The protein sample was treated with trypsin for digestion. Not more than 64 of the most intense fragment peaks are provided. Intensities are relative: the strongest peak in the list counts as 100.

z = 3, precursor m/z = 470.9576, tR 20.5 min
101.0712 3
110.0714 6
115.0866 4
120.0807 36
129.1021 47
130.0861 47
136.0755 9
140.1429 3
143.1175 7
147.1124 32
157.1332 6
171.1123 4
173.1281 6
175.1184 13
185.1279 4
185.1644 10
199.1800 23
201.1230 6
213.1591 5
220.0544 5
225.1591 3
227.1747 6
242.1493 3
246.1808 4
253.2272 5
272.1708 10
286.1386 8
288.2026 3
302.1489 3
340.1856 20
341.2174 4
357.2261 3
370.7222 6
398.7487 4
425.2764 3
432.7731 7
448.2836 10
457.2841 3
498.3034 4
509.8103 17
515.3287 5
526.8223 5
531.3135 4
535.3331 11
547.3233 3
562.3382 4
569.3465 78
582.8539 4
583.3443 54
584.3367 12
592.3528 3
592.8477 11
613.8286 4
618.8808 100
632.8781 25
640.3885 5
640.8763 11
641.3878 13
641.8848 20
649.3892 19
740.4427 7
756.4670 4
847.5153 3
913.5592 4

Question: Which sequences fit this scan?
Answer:
1. LIDRPLRPGFVK - 0.99

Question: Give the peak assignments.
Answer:
ion	m/z
b10++	583.34
y1-H2O+	129.10
y1-NH3+	130.09
immonium F	120.08
y1+	147.11
b11++	632.88
a2+	199.18
y11++	649.39
b9++	509.81
y10-NH3++	584.34
y9++	535.33
y10++	592.85
y11-NH3++	640.88
b7++	432.77
b2+	227.17
y11-H2O++	640.39
y9-NH3++	526.82
b4+	498.30
y8+	913.56
y2+	246.18
b7-NH3+	847.52
internal-PGF	302.15
y8++	457.28
y5+	547.32
y9+++	357.23